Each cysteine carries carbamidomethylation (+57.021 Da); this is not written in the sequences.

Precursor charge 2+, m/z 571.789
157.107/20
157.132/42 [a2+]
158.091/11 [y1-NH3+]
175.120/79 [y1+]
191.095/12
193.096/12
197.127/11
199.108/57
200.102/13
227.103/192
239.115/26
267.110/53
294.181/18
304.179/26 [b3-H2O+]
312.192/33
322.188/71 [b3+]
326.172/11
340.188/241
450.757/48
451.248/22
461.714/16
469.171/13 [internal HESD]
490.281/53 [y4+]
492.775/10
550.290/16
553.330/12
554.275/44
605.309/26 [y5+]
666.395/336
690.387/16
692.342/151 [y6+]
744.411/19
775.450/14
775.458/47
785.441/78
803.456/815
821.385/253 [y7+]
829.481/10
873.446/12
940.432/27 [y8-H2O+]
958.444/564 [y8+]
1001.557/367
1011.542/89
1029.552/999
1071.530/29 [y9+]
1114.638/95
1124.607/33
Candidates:
* AIHESDMALR | strong, 90%
Modified residues: none
Theoretical neutral mass: 1141.5550 Da
Explained intensity: 26%
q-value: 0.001
Taxon: Streptomyces rimosus
Observed mass: 1141.563 Da
Peptide ends: one end was not made by the enzyme
Residues the ladder does not order: M7-L9

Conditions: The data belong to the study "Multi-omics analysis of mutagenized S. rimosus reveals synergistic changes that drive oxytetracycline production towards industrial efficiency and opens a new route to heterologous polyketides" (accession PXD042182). The sample was prepared from Streptomyces rimosus subsp. rimosus. Recorded for this sample: material: cells. Peptides were generated by digestion with trypsin. The spectra were recorded on Q Exactive HF. Fragments with a clear isotope pattern were recalculated as singly charged ions.